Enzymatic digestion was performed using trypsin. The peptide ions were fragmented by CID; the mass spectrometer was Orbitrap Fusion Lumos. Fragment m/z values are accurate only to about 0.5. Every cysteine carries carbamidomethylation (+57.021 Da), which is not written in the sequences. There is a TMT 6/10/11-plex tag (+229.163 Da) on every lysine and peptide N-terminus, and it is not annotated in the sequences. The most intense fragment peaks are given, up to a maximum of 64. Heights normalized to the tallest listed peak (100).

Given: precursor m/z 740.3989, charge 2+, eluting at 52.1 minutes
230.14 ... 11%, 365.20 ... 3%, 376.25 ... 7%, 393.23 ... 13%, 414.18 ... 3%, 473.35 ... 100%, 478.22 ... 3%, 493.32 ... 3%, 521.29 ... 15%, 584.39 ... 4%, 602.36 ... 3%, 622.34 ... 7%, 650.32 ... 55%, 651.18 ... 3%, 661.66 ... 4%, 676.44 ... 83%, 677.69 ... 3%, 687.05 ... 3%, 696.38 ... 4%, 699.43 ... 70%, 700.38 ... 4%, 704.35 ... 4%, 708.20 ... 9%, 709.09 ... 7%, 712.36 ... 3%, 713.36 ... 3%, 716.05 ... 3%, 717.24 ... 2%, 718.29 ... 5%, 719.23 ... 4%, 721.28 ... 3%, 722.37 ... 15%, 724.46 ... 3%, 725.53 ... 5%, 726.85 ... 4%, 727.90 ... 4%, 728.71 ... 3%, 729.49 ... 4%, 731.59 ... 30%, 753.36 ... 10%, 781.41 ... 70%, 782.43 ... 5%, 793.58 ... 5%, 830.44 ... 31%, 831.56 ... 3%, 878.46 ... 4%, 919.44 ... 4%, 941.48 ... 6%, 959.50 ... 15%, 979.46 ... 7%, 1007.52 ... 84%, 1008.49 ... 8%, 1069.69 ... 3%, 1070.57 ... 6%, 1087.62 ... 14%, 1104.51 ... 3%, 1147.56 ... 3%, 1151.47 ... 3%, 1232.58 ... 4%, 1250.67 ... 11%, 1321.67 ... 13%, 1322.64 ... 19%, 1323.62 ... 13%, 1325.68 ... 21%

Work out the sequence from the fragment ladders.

From precursor m/z 740.3989 and charge 2+, the neutral mass comes to 1478.783 Da.

We read the y series from the C-terminus, starting from water plus a proton (19.018):
y1 376.25: +357.23 = K(+229.16)
y2 473.35: +97.10 = P
y3 602.36: +129.01 = E
y4 699.43: +97.07 = P
y5 830.44: +131.01 = M
y6 959.50: +129.06 = E
y7 1087.62: +128.12 = Q
Remaining mass between the last y ion and MH+: 392.17 = Y with the terminal +229.16

b series, N-terminal end first, starting from the mass of a proton (1.007):
b1 393.23: +392.22 = Y with the terminal +229.16
b2 521.29: +128.06 = Q
b3 650.32: +129.03 = E
b4 781.41: +131.09 = M
b5 878.46: +97.05 = P
b6 1007.52: +129.06 = E
b7 1104.51: +96.99 = P
Last b ion to MH+ minus water: 357.27 = K(+229.16)

The spectrum matches YQEMPEPK, whose calculated mass is 1478.784 Da.

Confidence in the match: 99%
Fragment matches: 376.25 = y1+, 473.35 = y2+, 602.36 = y3+, 699.43 = y4+, 830.44 = y5+, 959.50 = y6+, 1087.62 = y7+, 393.23 = b1+, 521.29 = b2+, 650.32 = b3+, 781.41 = b4+, 878.46 = b5+, 1007.52 = b6+, 1104.51 = b7+, 584.39 = y3-H2O+, 941.48 = y6-H2O+, 1070.57 = y7-NH3+, 365.20 = a1+, 493.32 = a2+, 622.34 = a3+, 753.36 = a4+, 979.46 = a6+, 731.59 = parent-H2O++, 651.18 = b3+ M+1, 700.38 = y4+ M+1, 782.43 = b4+ M+1, 831.56 = y5+ M+1, 1008.49 = b6+ M+1